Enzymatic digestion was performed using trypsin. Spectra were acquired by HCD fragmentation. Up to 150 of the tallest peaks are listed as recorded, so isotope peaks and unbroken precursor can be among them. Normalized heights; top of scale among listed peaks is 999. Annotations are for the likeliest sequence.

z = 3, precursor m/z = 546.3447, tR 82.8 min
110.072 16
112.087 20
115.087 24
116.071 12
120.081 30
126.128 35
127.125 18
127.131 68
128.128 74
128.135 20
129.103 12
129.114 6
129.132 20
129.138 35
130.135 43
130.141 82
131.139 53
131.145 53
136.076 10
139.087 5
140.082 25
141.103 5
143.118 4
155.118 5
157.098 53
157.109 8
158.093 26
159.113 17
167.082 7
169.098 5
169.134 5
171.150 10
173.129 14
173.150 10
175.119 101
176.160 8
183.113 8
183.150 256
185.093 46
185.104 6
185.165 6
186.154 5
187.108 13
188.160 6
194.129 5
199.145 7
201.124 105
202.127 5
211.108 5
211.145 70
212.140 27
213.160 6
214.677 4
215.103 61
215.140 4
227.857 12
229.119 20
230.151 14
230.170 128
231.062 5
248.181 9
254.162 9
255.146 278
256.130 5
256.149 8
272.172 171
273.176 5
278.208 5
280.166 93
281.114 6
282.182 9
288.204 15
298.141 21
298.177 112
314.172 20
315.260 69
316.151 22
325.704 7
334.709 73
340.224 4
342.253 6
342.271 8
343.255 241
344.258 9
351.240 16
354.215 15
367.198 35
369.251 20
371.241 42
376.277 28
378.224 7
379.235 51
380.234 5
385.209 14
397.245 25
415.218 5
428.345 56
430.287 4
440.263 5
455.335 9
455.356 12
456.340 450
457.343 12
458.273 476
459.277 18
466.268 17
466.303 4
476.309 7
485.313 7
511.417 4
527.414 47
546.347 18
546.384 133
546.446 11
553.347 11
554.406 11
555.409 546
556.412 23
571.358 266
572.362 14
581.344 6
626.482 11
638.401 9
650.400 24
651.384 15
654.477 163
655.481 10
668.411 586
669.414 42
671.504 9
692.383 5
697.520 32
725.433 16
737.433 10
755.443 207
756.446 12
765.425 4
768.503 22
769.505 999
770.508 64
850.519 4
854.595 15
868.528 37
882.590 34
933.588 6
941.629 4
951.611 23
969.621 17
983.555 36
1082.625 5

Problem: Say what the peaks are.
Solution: 175.119 [y1 +R], 272.172 [y2 +P], 371.241 [y3 +V], 458.273 [y4 +S], 571.358 [y5 +I], 668.411 [y6 +P], 334.709 [y6++], 755.443 [y7 +S], 378.224 [y7++], 868.528 [y8 +I], 983.555 [y9 +D], 1082.625 [y10 +V], 343.255 [b1 +(+229.16)-L], 456.340 [b2 +I], 555.409 [b3 +V], 654.477 [b4 +V], 769.505 [b5 +D], 882.590 [b6 +I], 969.621 [b7 +S], 157.109 [y1-H2O], 158.093 [y1-NH3], 254.162 [y2-H2O], 255.146 [y2-NH3], 354.215 [y3-NH3], 440.263 [y4-H2O], 553.347 [y5-H2O], 650.400 [y6-H2O], 651.384 [y6-NH3], 325.704 [y6-H2O++], 737.433 [y7-H2O], 850.519 [y8-H2O], 951.611 [b7-H2O], 315.260 [a1], 428.345 [a2], 527.414 [a3], 626.482 [a4], 854.595 [a6], 941.629 [a7], 546.347 [precursor+++], 157.098 [internal-SP-CO], 159.113 [internal-SV-CO], 167.082 [internal-SP-H2O], 169.098 [internal-SV-H2O], 171.150 [internal-VV-CO], 173.129 [internal-IS-CO], 183.113 [internal-IS-H2O], 183.150 [internal-PI-CO], 185.093 [internal-SP], 185.165 [internal-IV-CO], 187.108 [internal-SV], 199.145 [internal-VV], 201.124 [internal-IS], 211.145 [internal-PI], 213.160 [internal-IV], 215.103 [internal-VD], 229.119 [internal-DI], 280.166 [internal-ISP-H2O], 298.141 [internal-DIS-H2O], 298.177 [internal-ISP], 314.172 [internal-VVD], 316.151 [internal-DIS], 385.209 [internal-SPIS], 397.245 [internal-PISV], 415.218 [internal-VDIS], 112.087 [immonium R-NH3], 129.114 [immonium R], 230.170 [whole tag], 126.128 [reporter], 127.125 [reporter], 127.131 [reporter], 128.128 [reporter], 128.135 [reporter], 129.132 [reporter], 129.138 [reporter], 130.135 [reporter], 130.141 [reporter], 131.139 [reporter], 131.145 [reporter], 202.127 [internal-IS iso1], 256.149 [y2-NH3 iso1], 273.176 [y2 iso1], 344.258 [b1 iso1], 457.343 [b2 iso1], 459.277 [y4 iso1], 556.412 [b3 iso1], 572.362 [y5 iso1], 655.481 [b4 iso1], 669.414 [y6 iso1], 756.446 [y7 iso1], 770.508 [b5 iso1]

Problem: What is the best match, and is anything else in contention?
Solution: (+229.16)-LIVVDISPISVPR
Chance of being right: 0.99
Could also be: none

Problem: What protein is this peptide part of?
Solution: sn-1-specific diacylglycerol lipase ABHD11 (CG2059-RA, C1C597), residues 149 to 161 (other genes whose proteins hold it: 2).

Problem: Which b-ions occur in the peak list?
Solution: b1, b2, b3, b4, b5, b6 and b7.

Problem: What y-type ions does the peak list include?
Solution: y1, y2, y3, y4, y5, y6, y7, y8, y9 and y10.

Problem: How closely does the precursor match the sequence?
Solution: The calculated value is m/z 546.3448, and the resulting error is -0.2 ppm.